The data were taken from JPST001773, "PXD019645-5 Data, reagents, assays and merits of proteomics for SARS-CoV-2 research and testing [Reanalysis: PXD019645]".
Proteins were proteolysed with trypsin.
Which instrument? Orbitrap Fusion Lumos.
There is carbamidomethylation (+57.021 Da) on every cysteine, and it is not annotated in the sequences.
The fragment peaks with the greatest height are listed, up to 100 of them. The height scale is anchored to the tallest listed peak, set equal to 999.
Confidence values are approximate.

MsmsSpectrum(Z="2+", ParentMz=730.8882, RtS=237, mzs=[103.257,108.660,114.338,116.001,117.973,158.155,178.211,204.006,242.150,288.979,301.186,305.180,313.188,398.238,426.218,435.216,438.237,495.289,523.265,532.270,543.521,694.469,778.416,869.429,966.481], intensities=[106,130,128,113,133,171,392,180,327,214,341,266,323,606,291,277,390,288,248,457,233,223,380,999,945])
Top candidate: VGTPTRPCPPPPGK (0.90)
Modifications: only the fixed ones | Precursor error: +0.9 ppm | Backbone bonds with an ion: 4 of 13 | Precursor neutral mass: 1459.762 Da
Fragment ions: 301.186 [y3+] | 398.238 [y4+] | 435.216 [b8++] | 438.237 [b5-H2O+] | 495.289 [y5+] | 523.265 [b10-H2O++] | 532.270 [b10++] | 869.429 [b8+] | 966.481 [b9+]